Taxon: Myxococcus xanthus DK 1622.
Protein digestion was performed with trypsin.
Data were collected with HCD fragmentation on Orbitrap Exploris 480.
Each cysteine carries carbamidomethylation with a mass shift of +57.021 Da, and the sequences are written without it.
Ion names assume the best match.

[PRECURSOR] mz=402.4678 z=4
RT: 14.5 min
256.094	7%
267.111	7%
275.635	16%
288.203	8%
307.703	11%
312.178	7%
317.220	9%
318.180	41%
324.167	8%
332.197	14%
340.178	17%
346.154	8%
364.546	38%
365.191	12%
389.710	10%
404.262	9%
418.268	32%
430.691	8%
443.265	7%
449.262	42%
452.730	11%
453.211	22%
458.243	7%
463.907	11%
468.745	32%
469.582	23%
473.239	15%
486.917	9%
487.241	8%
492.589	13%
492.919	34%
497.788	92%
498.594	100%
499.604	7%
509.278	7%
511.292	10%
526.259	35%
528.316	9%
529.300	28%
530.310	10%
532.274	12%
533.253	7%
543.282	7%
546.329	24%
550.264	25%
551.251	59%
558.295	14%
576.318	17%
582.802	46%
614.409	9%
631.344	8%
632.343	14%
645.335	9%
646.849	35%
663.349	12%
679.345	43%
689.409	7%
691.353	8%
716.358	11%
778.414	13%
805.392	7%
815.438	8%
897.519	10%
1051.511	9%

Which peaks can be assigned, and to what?
y5 (551.251) | y6 +K (679.345) | y6²⁺ (340.178) | y7 +V (778.414) | y7²⁺ (389.710) | y9²⁺ +SA (468.745) | y10 +D (1051.511) | y10²⁺ (526.259) | y11²⁺ +I (582.802) | y12²⁺ +K (646.849) | y13³⁺ +N (469.582) | y14³⁺ +S (498.594) | b4 (443.265)

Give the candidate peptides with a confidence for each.
LSNKIDSAVKGEMSK (confidence 0.99)

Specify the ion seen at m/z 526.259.
The ion y10²⁺ accounts for m/z 526.259: the last 10 residues (DSAVKGEMSK), charge 2+.

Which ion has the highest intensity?
Ion: y14³⁺. m/z: 498.594. Corresponds to the last 14 residues (SNKIDSAVKGEMSK), charge 3+.

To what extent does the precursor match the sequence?
Error in ppm: +1.5 (calculated m/z 402.4672).

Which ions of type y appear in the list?
y5, y6, y7, y9, y10, y11, y12, y13 and y14.